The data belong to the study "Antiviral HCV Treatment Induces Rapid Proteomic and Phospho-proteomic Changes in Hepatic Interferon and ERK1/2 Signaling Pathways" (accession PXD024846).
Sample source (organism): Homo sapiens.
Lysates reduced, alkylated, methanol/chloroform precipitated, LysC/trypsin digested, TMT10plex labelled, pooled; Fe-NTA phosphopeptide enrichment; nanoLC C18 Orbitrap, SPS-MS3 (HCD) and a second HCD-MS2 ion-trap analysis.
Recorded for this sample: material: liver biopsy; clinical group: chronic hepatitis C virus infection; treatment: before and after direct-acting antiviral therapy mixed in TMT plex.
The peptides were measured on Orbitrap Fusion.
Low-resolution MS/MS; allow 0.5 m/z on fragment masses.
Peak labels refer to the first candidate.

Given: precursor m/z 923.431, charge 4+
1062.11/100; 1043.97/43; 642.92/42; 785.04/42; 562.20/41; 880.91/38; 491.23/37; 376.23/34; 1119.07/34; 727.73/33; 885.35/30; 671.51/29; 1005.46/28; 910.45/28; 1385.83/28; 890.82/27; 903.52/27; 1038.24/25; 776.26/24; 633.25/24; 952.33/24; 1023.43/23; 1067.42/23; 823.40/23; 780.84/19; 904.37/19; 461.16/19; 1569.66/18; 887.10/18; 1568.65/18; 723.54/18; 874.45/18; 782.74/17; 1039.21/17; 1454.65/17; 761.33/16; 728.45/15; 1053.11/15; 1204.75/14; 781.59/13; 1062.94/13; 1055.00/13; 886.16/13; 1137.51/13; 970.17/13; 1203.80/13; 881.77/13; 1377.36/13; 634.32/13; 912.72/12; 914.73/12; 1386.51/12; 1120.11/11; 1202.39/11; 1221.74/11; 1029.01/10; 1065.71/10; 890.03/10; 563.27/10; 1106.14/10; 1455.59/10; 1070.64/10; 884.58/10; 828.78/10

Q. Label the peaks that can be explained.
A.
- 376.23: y1
- 461.16: y6²⁺
- 491.23: y2
- 562.20: y3
- 563.27: y3 iso1
- 633.25: y4
- 634.32: y4 iso1
- 642.92: b9²⁺
- 723.54: y11²⁺
- 727.73: b11²⁺
- 761.33: y5
- 780.84: y12²⁺
- 785.04: b12²⁺
- 823.40: b5
- 952.33: b6
- 970.17: y15²⁺
- 1005.46: b7-H2O
- 1023.43: b7
- 1062.11: y17²⁺
- 1119.07: y18²⁺
- 1137.51: b8
- 1221.74: b20²⁺
- 1385.83: b23²⁺ or y24-H3PO4²⁺
- 1454.65: b11
- 1455.59: b11 iso1
- 1568.65: b12
- 1569.66: b12 iso1

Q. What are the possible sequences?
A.
1. [+229.1629]-TETYVEANM[+15.9949]GLNPSS[+79.9663]PNDPVTNIC[+57.0215]QAADK[+229.1629] (confidence 85%)
2. [+229.1629]-TETYVEANM[+15.9949]GLNPS[+79.9663]SPNDPVTNIC[+57.0215]QAADK[+229.1629] (confidence 10%)
Localization is not certain.

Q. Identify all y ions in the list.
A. y1, y2, y3, y4, y5, y6, y11, y12, y15, y17 and y18.

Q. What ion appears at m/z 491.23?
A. The ion y2 accounts for m/z 491.23: the last 2 residues (DK), charge 1+.